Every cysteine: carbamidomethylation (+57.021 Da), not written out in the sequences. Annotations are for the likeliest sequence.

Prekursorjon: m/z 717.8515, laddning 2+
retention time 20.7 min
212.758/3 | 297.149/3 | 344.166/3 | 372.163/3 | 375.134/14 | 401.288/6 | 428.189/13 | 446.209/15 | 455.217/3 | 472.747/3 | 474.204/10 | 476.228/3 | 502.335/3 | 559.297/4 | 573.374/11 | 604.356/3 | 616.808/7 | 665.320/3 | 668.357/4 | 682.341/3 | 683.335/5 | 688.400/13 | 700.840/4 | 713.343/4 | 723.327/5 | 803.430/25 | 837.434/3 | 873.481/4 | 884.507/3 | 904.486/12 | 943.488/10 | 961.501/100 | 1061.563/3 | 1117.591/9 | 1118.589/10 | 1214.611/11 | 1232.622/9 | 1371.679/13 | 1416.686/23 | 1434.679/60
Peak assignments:
- b4, 375.13
- y3, 401.29
- a5, 446.21
- y9-NH3 2+, 472.75
- b5, 474.20
- y4, 502.34
- y11 2+, 559.30
- y5, 573.37
- y12 2+, 616.81
- y13 2+, 682.34
- y6, 688.40
- y7, 803.43
- y8, 904.49
- y9-H2O, 943.49
- y9, 961.50
- y11, 1117.59
- y11 isotope, 1118.59
- y12-H2O, 1214.61
- y12, 1232.62
Proposed peptides:
1) AMDGVGTDDATLIR (prob. 0.99)
Mods: none; Matched intensity: 62%; Cleavages seen: 11 of 13; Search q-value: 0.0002; Precursor neutral mass: 1433.688 Da; Order taken from the database: L12-R14

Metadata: Proteins were proteolysed with trypsin. The mass spectrometer used for acquisition was timsTOF Pro.